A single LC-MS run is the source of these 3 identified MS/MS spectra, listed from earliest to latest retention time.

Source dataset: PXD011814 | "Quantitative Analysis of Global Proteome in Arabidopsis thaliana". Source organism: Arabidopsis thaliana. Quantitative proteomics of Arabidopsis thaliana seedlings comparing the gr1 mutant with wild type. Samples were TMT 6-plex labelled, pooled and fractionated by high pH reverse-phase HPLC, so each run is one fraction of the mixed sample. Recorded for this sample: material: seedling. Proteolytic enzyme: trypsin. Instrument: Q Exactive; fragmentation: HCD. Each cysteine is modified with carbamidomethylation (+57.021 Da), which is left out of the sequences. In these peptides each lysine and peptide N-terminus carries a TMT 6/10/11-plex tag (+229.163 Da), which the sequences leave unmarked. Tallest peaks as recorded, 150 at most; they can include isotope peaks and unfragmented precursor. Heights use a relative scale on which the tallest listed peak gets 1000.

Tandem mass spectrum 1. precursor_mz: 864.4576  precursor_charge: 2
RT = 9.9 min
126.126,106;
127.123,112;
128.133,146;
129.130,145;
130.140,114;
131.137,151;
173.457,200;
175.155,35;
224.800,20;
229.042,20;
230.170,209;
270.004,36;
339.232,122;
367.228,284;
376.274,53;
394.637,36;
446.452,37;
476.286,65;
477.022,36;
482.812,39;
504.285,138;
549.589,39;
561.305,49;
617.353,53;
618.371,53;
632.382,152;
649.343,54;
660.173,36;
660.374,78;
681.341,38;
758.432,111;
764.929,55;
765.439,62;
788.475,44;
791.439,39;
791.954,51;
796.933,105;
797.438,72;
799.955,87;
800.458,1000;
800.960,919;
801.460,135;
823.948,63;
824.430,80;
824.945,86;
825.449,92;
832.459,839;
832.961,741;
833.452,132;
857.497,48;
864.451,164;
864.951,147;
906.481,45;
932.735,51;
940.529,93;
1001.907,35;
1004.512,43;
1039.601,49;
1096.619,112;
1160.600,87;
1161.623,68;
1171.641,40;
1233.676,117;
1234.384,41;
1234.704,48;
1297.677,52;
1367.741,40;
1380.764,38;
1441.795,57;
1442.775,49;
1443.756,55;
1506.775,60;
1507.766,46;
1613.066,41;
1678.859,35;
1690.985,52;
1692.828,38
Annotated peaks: y1 376.274, y3 618.371, y10++ 681.341, b1 367.228, b2 504.285, b3 561.305, b4 660.374, b6 906.481, y5-CH4SO 758.432, y6-CH4SO 857.497, y10-CH4SO 1297.677, y10-CH4SO++ 649.343, a1 339.232, a2 476.286, a4 632.382, parent-CH4SO++ 832.459, parent++ 864.451, tag ion 230.170, reporter 126.126, reporter 127.123, reporter 128.133, reporter 129.130, reporter 130.140, reporter 131.137, parent-CH4SO++ M+1 832.961, parent++ M+1 864.951
Putative peptide: HHGVM[+15.9949]VGM[+15.9949]NQK
Confidence in the match: secure
Other possibilities: none
Formula: C67[13C]8H124N20[15N]2O20S2; Precursor error: -0.4 ppm; Backbone bonds with an ion: 7 of 10; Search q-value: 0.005

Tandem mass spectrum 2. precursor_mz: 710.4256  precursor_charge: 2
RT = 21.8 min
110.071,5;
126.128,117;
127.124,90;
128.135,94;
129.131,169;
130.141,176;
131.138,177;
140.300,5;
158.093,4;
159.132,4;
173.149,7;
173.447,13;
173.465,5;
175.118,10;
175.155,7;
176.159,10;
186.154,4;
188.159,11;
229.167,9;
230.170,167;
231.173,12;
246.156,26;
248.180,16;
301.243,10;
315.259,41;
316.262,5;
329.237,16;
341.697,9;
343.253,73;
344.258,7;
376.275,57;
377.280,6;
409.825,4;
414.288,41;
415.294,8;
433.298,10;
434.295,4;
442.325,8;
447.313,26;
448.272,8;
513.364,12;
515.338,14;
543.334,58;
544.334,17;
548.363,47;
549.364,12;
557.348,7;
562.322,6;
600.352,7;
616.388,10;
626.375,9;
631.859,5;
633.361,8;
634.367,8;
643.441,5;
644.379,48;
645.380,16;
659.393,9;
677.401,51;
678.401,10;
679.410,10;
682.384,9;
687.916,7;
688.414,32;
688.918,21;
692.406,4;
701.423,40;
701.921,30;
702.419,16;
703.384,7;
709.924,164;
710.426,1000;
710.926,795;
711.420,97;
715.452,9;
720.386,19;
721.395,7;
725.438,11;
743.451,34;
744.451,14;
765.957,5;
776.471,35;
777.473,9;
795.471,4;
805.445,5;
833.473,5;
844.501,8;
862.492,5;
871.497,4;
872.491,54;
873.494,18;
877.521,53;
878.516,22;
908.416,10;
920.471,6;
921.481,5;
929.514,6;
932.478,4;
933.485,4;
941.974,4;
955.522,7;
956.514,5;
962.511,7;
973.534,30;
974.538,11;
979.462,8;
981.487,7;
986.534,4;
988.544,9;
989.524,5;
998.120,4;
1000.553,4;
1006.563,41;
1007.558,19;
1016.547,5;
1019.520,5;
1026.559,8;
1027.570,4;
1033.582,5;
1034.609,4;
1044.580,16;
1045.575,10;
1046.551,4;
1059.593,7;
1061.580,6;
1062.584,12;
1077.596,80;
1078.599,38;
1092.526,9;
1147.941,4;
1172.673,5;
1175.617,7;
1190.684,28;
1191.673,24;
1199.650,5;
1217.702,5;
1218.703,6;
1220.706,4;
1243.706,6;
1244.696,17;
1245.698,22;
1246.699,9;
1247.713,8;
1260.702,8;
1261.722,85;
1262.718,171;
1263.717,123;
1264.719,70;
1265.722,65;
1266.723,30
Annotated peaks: y1 376.275, y2 447.313, y3 548.363, y4 677.401, y5 776.471, y6 877.521, y7 1006.563, y8 1077.596, b1 343.253, b2 414.288, b3 543.334, b4 644.379, b5 743.451, b6 872.491, b7 973.534, b8 1044.580, y4-H2O 659.393, y7-H2O 988.544, y7-NH3 989.524, y8-H2O 1059.593, b4-H2O 626.375, b5-H2O 725.438, b7-H2O 955.522, b8-H2O 1026.559, a1 315.259, a3 515.338, a4 616.388, a5 715.452, a6 844.501, parent-H2O++ 701.423, parent++ 710.426, tag ion 230.170, reporter 126.128, reporter 127.124, reporter 128.135, reporter 129.131, reporter 130.141, reporter 131.138, tag ion M+1 231.173, a1 M+1 316.262, b1 M+1 344.258, y1 M+1 377.280, b2 M+1 415.294, b3 M+1 544.334, y3 M+1 549.364, b4 M+1 645.380, y4 M+1 678.401, parent-H2O++ M+1 701.921, parent-H2O++ M+2 702.419, parent++ M+1 710.926, b5 M+1 744.451, y5 M+1 777.473, b6 M+1 873.494, b7 M+1 974.538, y7 M+1 1007.558, b8-H2O M+1 1027.570, b8 M+1 1045.575, y8 M+1 1078.599
Putative peptide: LAETVETAK
Confidence in the match: secure
Other possibilities: none
Formula: C57[13C]8H112N12[15N]2O20; Precursor error: -1.4 ppm; Backbone bonds with an ion: 8 of 8; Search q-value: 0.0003

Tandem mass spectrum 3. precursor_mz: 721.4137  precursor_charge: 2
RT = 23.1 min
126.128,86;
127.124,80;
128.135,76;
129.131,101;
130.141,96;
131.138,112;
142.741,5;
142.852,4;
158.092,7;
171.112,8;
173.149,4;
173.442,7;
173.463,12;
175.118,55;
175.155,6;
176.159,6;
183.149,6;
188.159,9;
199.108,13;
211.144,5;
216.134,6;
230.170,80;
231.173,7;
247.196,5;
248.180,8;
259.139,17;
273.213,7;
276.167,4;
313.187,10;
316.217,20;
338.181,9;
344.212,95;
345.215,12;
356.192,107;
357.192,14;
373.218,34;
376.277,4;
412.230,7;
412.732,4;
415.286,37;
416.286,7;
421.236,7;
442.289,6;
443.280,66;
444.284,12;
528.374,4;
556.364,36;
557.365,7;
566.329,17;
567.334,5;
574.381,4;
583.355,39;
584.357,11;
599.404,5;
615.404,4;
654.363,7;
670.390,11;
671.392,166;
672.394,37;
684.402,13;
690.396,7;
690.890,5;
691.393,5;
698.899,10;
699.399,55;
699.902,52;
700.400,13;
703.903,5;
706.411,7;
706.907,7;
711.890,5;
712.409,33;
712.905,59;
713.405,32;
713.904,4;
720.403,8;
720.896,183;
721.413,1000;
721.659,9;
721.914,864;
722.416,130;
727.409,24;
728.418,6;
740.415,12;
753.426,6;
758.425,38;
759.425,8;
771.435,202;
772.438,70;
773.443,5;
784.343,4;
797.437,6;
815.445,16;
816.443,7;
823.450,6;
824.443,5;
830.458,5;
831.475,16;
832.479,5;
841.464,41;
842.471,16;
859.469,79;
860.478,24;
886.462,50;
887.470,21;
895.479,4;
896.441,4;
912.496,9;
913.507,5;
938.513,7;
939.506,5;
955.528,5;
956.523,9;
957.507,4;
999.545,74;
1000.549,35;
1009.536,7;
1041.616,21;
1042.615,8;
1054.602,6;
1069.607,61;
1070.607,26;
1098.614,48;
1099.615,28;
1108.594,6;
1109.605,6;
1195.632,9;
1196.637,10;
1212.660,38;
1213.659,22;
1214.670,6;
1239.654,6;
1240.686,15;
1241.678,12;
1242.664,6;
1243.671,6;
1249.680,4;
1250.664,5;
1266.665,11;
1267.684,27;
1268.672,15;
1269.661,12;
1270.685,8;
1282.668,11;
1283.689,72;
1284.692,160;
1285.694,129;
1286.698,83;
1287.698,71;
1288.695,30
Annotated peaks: y1 175.118, y2 276.167, y3 373.218, y5 583.355, y6 684.402, y7 771.435, y8 886.462, y9 999.545, y10 1098.614, b1 344.212, b2 443.280, b3 556.364, b4 671.392, b5 758.425, b6 859.469, b7 956.523, b8 1069.607, y1-NH3 158.092, y2-NH3 259.139, y3-NH3 356.192, y5-NH3 566.329, y7-H2O 753.426, b4-NH3 654.363, b5-H2O 740.415, b6-H2O 841.464, b7-H2O 938.513, a1 316.217, a2 415.286, a3 528.374, a6 831.475, a8 1041.616, parent-H2O++ 712.409, parent-NH3++ 712.905, parent++ 721.413, TP-CO internal 171.112, PL-CO internal 183.149, TP internal 199.108, PL internal 211.144, tag ion 230.170, reporter 126.128, reporter 127.124, reporter 128.135, reporter 129.131, reporter 130.141, reporter 131.138, tag ion M+1 231.173, b1 M+1 345.215, y3-NH3 M+1 357.192, a2 M+1 416.286, b2 M+1 444.284, b3 M+1 557.365, y5-NH3 M+1 567.334, y5 M+1 584.357, b4 M+1 672.394, parent-NH3++ M+1 713.405, parent-NH3++ M+2 713.904, parent++ M+1 721.914, parent++ M+2 722.416, b5 M+1 759.425, y7 M+1 772.438, y7 M+2 773.443, a6 M+1 832.479, b6-H2O M+1 842.471, b6 M+1 860.478, y8 M+1 887.470, y9 M+1 1000.549, a8 M+1 1042.615, b8 M+1 1070.607, y10 M+1 1099.615
Putative peptide: NVLDSTPLPTR
Confidence in the match: secure
Other possibilities: none
Formula: C60[13C]4H109N16[15N]O20; Precursor error: -0.8 ppm; Backbone bonds with an ion: 10 of 10; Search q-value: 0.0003